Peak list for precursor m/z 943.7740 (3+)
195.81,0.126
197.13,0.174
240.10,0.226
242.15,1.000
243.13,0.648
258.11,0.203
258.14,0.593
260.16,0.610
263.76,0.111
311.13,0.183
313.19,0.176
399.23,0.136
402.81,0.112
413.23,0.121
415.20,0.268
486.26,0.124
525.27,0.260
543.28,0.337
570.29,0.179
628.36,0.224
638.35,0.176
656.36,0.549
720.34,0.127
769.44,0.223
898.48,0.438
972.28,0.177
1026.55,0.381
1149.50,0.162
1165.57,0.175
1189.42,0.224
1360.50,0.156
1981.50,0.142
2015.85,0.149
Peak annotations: 260.16 y2 +QL, 258.14 b3 +SAV, 486.26 b5 +LD, 543.28 b6 +G, 656.36 b7 +I, 769.44 b8 +L, 898.48 b9 +E, 1026.55 b10 +Q, 2015.85 b19, 242.15 y2-H2O, 243.13 y2-NH3, 525.27 b6-H2O, 638.35 b7-H2O, 628.36 a7, 313.19 int. QAL, 399.23 int. AVLD
Match: SAVLDGILEQLEDGDDDDDIEQALQL
Reliability: probable, 90%
Competing matches: -
Chemical formula: C118H189N29O51 | Error: -3.0 ppm | Bonds covered: 9 of 25 | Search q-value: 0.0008 | Measured neutral mass: 2828.300 Da

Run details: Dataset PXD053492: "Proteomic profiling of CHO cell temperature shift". The specimen is from Cricetulus griseus. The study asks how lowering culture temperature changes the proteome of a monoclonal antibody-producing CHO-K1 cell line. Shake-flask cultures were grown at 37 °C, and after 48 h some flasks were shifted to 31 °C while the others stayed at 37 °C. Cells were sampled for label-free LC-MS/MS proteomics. Sample details: strain: CHO-K1 (monoclonal antibody producing); material: cells; medium: SFM-II; treatment: temperature shift to 31 °C. Proteolytic enzyme: trypsin. Recorded with HCD fragmentation (instrument: Orbitrap Eclipse).